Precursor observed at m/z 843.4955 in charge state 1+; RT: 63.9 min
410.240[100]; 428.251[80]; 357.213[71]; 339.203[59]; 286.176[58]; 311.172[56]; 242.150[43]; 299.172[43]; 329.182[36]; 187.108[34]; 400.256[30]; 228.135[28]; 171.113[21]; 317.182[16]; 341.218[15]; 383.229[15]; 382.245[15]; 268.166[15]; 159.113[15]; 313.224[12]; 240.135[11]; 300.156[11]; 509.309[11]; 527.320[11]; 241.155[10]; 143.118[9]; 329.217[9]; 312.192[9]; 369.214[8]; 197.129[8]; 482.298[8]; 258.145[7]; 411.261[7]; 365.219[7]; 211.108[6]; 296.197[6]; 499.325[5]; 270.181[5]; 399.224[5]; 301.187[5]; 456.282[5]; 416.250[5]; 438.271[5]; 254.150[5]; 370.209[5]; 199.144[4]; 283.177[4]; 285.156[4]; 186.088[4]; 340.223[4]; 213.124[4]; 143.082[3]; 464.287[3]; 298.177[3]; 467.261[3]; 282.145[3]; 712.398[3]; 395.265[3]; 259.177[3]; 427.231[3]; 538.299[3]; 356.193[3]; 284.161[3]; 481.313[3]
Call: SVVAAVQGL
Posterior probability: 0.99
Modified residues: none
Chemical formula: C37H66N10O12
Error: +2.4 ppm
Explained intensity: 68%
Bonds covered: 6 of 8
Protein match: G1/S-specific cyclin-D1 (CCND1, P24385)
Location: 207-215
Organism: Homo sapiens
Measured neutral mass: 842.488 Da
Order taken from the database: S1-V2, Q7-G8
Annotation:
410.240[100] [b5-H2O]; 428.251[80] [b5]; 357.213[71] [b4]; 339.203[59] [b4-H2O]; 286.176[58] [b3]; 311.172[56] [?]; 242.150[43] [int VAA]; 299.172[43] [y3-H2O]; 329.182[36] [?]; 187.108[34] [b2]; 400.256[30] [a5]; 228.135[28] [int VQ]; 171.113[21] [y2-H2O]; 317.182[16] [y3]; 341.218[15] [int VVAA]; 383.229[15] [?]; 382.245[15] [?]; 268.166[15] [?]; 159.113[15] [a2]; 313.224[12] [?]; 240.135[11] [?]; 300.156[11] [?]; 509.309[11] [b6-H2O]; 527.320[11] [b6]; 241.155[10] [?]; 143.118[9] [?]; 329.217[9] [a4]; 312.192[9] [?]; 369.214[8] [?]; 197.129[8] [?]; 482.298[8] [?]; 258.145[7] [?]; 411.261[7] [?]; 365.219[7] [?]; 211.108[6] [?]; 296.197[6] [?]; 499.325[5] [a6]; 270.181[5] [int VVA]; 399.224[5] [y4-NH3]; 301.187[5] [?]; 456.282[5] [?]; 416.250[5] [y4]; 438.271[5] [?]; 254.150[5] [?]; 370.209[5] [int AAVQ]; 199.144[4] [int VV]; 283.177[4] [?]; 285.156[4] [int VQG]; 186.088[4] [int QG]; 340.223[4] [?]; 213.124[4] [?]; 143.082[3] [int AA]; 464.287[3] [?]; 298.177[3] [?]; 467.261[3] [?]; 282.145[3] [?]; 712.398[3] [b8]; 395.265[3] [?]; 259.177[3] [?]; 427.231[3] [?]; 538.299[3] [?]; 356.193[3] [int AVQG]; 284.161[3] [?]; 481.313[3] [?]

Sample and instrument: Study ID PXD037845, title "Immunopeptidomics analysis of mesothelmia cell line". This sample is of Homo sapiens origin. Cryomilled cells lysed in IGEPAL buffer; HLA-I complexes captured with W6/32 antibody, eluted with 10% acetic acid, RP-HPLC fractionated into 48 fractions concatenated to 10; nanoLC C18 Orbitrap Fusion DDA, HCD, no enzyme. No protease digestion was performed before the peptides were measured. The spectra were recorded on Orbitrap Fusion.